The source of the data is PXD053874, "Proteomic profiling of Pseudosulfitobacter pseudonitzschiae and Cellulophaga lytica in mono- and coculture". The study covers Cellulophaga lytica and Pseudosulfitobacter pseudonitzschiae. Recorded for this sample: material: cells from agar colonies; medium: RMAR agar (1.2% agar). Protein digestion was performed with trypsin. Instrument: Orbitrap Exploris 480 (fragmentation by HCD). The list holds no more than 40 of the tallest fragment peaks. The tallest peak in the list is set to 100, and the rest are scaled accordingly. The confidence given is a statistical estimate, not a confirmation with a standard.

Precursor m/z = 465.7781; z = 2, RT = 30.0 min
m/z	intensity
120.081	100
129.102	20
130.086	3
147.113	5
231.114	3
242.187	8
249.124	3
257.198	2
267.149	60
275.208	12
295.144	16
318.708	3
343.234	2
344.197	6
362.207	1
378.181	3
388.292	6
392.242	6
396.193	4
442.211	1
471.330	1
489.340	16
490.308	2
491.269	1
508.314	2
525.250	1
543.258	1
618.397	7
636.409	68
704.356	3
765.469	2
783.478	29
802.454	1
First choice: FFFTLKK
P(correct): 99%
Modifications: none
Elemental formula: C49H71N9O9
Precursor mass error: +4.5 ppm
Intensity explained: 98%
Backbone bonds with an ion: 6 of 6
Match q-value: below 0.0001
Taxon: Cellulophaga lytica
Fragment assignments: 120.081: Imm-F | 129.102: y1-H2O | 130.086: y1-NH3 | 147.113: y1 | 231.114: internal FT-H2O | 242.187: internal LK | 249.124: internal FT | 257.198: y2-H2O | 267.149: a2 | 275.208: y2 | 295.144: b2 | 318.708: y5^2 | 343.234: internal TLK | 344.197: internal FTL-H2O | 362.207: internal FTL | 378.181: internal FFT-H2O | 388.292: y3 | 392.242: y6^2 | 396.193: internal FFT | 442.211: b3 | 471.330: y4-H2O | 489.340: y4 | 525.250: b4-H2O | 543.258: b4 | 618.397: y5-H2O | 636.409: y5 | 765.469: y6-H2O | 783.478: y6